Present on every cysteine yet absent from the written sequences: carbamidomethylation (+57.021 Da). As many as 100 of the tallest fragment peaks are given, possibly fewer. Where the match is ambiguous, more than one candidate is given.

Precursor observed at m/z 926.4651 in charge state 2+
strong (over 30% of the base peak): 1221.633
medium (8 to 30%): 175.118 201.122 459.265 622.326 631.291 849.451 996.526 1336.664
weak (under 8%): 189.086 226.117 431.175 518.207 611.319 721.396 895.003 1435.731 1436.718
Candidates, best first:
1) LSDTVDPQFQVYGGGIR [high, 99%]
Mods: none | Molecular formula: C82H126N22O27 | Calculated monoisotopic mass: 1850.9163 Da | Precursor mass error: -0.3 ppm | Bond coverage: 10 of 16 | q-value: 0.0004
Peak annotations:
mz,ion
1221.633,y11
175.118,y1
1336.664,y12
849.451,y8
622.326,y6
996.526,y9
459.265,y5
631.291,b6
201.122,b2
611.319,y11 2+
431.175,internal-DTVD
721.396,y7
226.117,internal-PQ
1435.731,y13

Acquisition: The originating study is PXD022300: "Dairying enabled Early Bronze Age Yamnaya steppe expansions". Recorded for this sample: organism: Homo sapiens; material: dental calculus (ancient). The protein sample was treated with trypsin for digestion. Note that the instrument was Q Exactive HF.